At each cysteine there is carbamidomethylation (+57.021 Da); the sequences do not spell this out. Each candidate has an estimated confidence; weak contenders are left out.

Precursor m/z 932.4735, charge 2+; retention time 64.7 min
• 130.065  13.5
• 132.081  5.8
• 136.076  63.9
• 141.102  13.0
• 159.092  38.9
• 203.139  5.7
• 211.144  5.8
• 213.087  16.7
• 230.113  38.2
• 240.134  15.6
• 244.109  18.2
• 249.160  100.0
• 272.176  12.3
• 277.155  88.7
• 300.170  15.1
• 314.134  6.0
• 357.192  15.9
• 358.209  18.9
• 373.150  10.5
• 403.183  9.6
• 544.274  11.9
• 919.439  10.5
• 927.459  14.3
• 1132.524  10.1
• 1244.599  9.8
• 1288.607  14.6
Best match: YLIWGVSSDLWGEKPN
Reliability: 0.85
Not ruled out: none
Modifications: none; Chemical formula: C88H126N20O25; Theoretical neutral mass: 1862.9203 Da; Precursor error: +6.5 ppm; Source protein: Complement C3 (C3, A0A9L0RG95); Residues: 1675-1690; Protein's organism: Equus caballus; Specificity: one end was not made by the enzyme; Residues whose order the peaks leave open: Y1-L2, I3-W4, G5-V6, S7-W11, G12-E13, P15-N16
Fragment matches:
ion	m/z
a2	249.160
b2	277.155
immonium Y	136.076
immonium W	159.092
y2	230.113
y3	358.209
WG internal	244.109
y2-NH3	213.087
IWG internal	357.192
IW internal	300.170
y12	1288.607
IW-CO internal	272.176
y5	544.274
WGE internal	373.150
y10	1132.524
SSDL internal	403.183

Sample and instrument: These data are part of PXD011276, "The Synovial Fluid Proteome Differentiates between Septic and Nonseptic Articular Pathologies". The sample was taken from Equus caballus. Recorded for this sample: material: synovial fluid; health: healthy; collection: post mortem, abattoir; extract: ProteoMiner low-abundance protein enrichment, on-bead tryptic digest. The digestion used trypsin. Instrument for these spectra: Q Exactive.